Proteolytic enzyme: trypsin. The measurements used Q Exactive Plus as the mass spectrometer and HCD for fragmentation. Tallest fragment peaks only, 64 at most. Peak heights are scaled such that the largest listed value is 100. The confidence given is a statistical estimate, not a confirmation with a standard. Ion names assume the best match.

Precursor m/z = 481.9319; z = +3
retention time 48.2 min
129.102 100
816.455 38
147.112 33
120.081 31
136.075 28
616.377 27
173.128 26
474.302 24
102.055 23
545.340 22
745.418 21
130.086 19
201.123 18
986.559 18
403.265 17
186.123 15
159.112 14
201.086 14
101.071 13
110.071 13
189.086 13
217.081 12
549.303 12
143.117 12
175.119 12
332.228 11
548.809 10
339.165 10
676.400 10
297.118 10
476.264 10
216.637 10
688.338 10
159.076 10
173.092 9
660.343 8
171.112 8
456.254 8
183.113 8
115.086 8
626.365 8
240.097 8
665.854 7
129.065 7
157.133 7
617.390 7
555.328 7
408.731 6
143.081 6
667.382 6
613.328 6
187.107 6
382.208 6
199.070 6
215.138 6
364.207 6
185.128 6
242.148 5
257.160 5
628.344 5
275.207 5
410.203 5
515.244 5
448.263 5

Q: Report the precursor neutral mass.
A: It comes to 1442.774 Da, via (m/z − 1.00728) × 3.

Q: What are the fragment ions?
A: 147.11 = y1, 275.21 = y2, 332.23 = y3, 403.27 = y4, 474.30 = y5, 545.34 = y6, 616.38 = y7, 745.42 = y8, 816.46 = y9, 408.73 = y9²⁺, 986.56 = y11, 665.85 = y14²⁺, 201.12 = b2, 515.24 = b5, 129.10 = y1-H2O, 130.09 = y1-NH3, 364.21 = y8-H2O²⁺, 548.81 = y12-H2O²⁺, 549.30 = y12-NH3²⁺, 613.33 = y13-H2O²⁺, 183.11 = b2-H2O, 173.13 = a2, 115.09 = internal AA-CO, 129.07 = internal AG, 143.08 = internal AA, 143.12 = internal GL-CO, 157.13 = internal LA-CO, 171.11 = internal GL, 173.09 = internal AE-CO, 185.13 = internal LA, 186.12 = internal GK, 189.09 = internal SE-CO, 199.07 = internal SE-H2O, 201.09 = internal AE, 217.08 = internal SE, 242.15 = internal GLA, 257.16 = internal AGK, 101.07 = imm Q, 102.06 = imm E

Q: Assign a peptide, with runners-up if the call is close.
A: LSEQGLAEAAAAGKK - secure, 99%

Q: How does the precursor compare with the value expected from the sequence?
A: The theoretical m/z is 481.9316, which gives an error of +0.7 ppm.

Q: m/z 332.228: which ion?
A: m/z 332.228 is assigned as y3, that is, the last 3 residues (GKK), charge 1+.